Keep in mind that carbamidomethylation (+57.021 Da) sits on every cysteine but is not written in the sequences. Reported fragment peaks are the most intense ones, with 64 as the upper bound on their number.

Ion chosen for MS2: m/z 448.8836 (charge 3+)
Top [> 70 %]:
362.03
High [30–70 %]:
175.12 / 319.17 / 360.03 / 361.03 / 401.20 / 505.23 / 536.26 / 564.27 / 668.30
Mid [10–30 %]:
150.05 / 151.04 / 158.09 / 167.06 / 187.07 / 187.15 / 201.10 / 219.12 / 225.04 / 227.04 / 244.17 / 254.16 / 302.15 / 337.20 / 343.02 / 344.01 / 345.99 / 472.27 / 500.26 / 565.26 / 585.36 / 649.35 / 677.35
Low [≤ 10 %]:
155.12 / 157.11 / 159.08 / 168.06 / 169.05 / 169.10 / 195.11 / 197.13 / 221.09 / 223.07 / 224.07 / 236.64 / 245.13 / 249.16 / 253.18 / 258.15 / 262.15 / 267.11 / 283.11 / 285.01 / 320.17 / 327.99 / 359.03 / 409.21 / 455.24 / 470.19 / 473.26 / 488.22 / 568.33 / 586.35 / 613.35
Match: RPM[+15.9949]YIYGEGSR
P(correct): 0.99
Modifications: oxidation on M3 | Matched intensity: 45% | Source protein: 3 beta-hydroxysteroid dehydrogenase/Delta 5-->4-isomerase type 1 (HSD3B1, P14060) | Protein positions: 186-196 | Taxon: Homo sapiens | Specificity: one end was not made by the enzyme
Matched peaks: 175.12 [y1] | 262.15 [y2] | 319.17 [y3] | 505.23 [y5] | 668.30 [y6] | 254.16 [b2] | 401.20 [b3] | 201.10 [b3²⁺] | 564.27 [b4] | 677.35 [b5] | 157.11 [y1-H2O] | 158.09 [y1-NH3] | 245.13 [y2-NH3] | 302.15 [y3-NH3] | 488.22 [y5-NH3] | 337.20 [b3-CH4SO] | 500.26 [b4-CH4SO] | 536.26 [a4] | 649.35 [a5]

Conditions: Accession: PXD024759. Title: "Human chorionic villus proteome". The sample originates from Homo sapiens. Digestion: trypsin. The data come from Q Exactive.